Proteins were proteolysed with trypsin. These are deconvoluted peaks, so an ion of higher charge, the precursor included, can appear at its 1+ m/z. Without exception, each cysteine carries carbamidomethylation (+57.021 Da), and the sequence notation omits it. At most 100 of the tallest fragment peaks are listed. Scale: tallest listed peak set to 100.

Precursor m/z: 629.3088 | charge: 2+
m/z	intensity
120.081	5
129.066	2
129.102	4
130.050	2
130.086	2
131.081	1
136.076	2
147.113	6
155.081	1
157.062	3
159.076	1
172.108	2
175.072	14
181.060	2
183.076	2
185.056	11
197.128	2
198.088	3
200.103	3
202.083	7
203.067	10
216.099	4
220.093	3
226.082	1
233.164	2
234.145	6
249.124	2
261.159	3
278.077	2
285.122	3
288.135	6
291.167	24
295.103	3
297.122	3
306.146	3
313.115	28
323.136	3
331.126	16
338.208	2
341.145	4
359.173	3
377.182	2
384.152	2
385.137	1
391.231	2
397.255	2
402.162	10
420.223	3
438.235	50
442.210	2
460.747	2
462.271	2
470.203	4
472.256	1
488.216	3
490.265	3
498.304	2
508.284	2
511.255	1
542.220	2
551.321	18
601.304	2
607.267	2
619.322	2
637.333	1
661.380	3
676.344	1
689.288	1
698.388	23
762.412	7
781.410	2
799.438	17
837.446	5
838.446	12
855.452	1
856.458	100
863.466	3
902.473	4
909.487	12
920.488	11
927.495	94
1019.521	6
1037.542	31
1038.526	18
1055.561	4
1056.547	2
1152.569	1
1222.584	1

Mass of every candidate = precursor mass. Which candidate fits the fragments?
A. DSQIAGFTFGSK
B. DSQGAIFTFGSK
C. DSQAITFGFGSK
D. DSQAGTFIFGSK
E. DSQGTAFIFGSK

Answer: D, DSQAGTFIFGSK.

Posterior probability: 0.99
Fragment ions: 147.113 (y(1)); 234.145 (y(2)); 291.167 (y(3)); 438.235 (y(4)); 551.321 (y(5)); 698.388 (y(6)); 799.438 (y(7)); 856.458 (y(8)); 927.495 (y(9)); 1055.561 (y(10)); 203.067 (b(2)); 331.126 (b(3)); 402.162 (b(4)); 129.102 (y(1)-H2O); 130.086 (y(1)-NH3); 420.223 (y(4)-H2O); 838.446 (y(8)-H2O); 909.487 (y(9)-H2O); 1037.542 (y(10)-H2O); 1038.526 (y(10)-NH3); 185.056 (b(2)-H2O); 313.115 (b(3)-H2O); 384.152 (b(4)-H2O); 385.137 (b(4)-NH3); 542.220 (b(6)-H2O); 689.288 (b(7)-H2O); 175.072 (a(2)); 129.066 (int AG); 131.081 (int GT-CO); 159.076 (int GT); 172.108 (int QA-CO); 198.088 (int SQ-H2O); 200.103 (int QA); 216.099 (int SQ); 233.164 (int FI-CO); 249.124 (int TF); 261.159 (int FI); 288.135 (int GTF-H2O); 306.146 (int GTF); 377.182 (int AGTF); 120.081 (imm(F))